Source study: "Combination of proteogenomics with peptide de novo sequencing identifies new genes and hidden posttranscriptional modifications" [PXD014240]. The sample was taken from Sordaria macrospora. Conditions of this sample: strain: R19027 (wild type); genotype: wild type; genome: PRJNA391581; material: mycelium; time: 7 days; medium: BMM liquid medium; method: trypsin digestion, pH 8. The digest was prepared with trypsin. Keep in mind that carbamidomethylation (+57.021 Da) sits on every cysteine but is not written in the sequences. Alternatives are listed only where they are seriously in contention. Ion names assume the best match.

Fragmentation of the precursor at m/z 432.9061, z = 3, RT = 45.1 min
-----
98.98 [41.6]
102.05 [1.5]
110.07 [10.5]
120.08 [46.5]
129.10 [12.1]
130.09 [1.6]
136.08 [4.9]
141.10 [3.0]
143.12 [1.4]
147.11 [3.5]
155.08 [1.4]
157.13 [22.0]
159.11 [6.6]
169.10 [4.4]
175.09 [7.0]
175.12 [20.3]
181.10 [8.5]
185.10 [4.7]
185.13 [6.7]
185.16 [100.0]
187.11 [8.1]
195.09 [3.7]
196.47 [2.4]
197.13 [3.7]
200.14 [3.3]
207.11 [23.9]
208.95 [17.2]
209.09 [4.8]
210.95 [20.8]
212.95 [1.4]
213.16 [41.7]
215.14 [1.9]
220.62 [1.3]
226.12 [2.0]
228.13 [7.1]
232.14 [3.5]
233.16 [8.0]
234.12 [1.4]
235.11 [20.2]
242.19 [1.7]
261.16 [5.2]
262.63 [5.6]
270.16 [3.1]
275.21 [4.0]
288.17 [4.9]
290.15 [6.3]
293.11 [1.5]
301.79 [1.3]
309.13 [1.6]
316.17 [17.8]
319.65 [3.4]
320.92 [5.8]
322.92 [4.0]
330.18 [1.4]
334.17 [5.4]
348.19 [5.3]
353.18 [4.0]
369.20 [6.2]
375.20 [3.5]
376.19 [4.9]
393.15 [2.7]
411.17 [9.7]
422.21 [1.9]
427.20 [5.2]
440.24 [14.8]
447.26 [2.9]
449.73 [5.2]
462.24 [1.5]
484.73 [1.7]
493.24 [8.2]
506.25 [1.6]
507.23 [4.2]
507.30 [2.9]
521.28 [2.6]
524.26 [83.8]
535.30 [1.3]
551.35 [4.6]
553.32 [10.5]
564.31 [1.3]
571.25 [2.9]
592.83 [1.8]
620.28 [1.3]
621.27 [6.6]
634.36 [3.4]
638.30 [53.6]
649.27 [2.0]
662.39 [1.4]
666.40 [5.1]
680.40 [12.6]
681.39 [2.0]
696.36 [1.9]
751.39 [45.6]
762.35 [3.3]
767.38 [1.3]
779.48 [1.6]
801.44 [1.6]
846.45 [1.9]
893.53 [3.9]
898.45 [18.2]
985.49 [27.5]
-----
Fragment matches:
* 175.12 = y1
* 290.15 = y2
* 427.20 = y3
* 524.26 = y4
* 262.63 = y4(2+)
* 638.30 = y5
* 319.65 = y5(2+)
* 751.39 = y6
* 376.19 = y6(2+)
* 898.45 = y7
* 449.73 = y7(2+)
* 985.49 = y8
* 493.24 = y8(2+)
* 213.16 = b2
* 506.25 = y4-H2O
* 507.23 = y4-NH3
* 620.28 = y5-H2O
* 621.27 = y5-NH3
* 484.73 = y8-NH3(2+)
* 185.16 = a2
* 159.11 = int(VS-CO)
* 169.10 = int(VS-H2O)
* 187.11 = int(VS)
* 200.14 = int(LN-CO)
* 207.11 = int(SF-CO)
* 228.13 = int(LN)
* 233.16 = int(FL-CO)
* 235.11 = int(SF)
* 261.16 = int(FL)
* 316.17 = int(VSF-H2O)
* 330.18 = int(SFL-H2O)
* 334.17 = int(VSF)
* 348.19 = int(SFL)
* 375.20 = int(FLN)
* 447.26 = int(LVSF)
* 462.24 = int(SFLN)
* 110.07 = imm(H)
* 120.08 = imm(F)
Leading candidate: VLVSFLNPHDR
How sure: firm
Chemical formula: C59H93N17O16 | Monoisotopic mass: 1295.6986 Da | Mass error: -1.7 ppm | Intensity explained: 66% | Bond coverage: 9 of 10 | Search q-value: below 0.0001 | Taxon: Sordaria macrospora